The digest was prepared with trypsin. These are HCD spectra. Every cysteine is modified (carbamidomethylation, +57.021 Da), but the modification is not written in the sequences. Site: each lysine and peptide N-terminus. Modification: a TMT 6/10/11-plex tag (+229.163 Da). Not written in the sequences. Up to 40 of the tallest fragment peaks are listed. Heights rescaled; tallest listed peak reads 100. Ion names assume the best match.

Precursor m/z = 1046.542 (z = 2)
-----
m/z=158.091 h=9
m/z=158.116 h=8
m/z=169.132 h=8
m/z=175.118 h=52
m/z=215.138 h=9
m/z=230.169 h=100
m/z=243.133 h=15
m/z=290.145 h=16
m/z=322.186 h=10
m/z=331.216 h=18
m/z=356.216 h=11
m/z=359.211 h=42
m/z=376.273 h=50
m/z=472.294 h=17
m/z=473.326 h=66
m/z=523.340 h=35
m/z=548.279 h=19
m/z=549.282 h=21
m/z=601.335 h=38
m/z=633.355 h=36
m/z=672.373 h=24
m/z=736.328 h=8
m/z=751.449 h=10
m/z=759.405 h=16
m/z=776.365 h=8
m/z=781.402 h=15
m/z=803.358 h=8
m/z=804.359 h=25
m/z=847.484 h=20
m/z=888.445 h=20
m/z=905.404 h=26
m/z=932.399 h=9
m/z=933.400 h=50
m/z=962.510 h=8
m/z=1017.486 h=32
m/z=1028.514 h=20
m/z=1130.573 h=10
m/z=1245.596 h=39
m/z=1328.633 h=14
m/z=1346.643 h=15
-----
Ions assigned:
- 376.273: y1 +K
- 473.326: y2 +P
- 633.355: y3 +C
- 847.484: y5 +TI
- 962.510: y6 +D
- 359.211: b1 +E
- 472.294: b2 +L
- 601.335: b3 +E
- 672.373: b4 +A
- 759.405: b5 +S
- 888.445: b6 +E
- 1017.486: b7 +E
- 1130.573: b8 +L
- 1245.596: b9 +D
- 1346.643: b10 +T
- 1328.633: b10-H2O
- 331.216: a1
- 215.138: int. TI
- 243.133: int. LE
- 230.169: whole tag
Best hit: ELEASEELDTICPK (0.99)
Explained intensity: 61% | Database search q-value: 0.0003 | Neutral mass: 2091.069 Da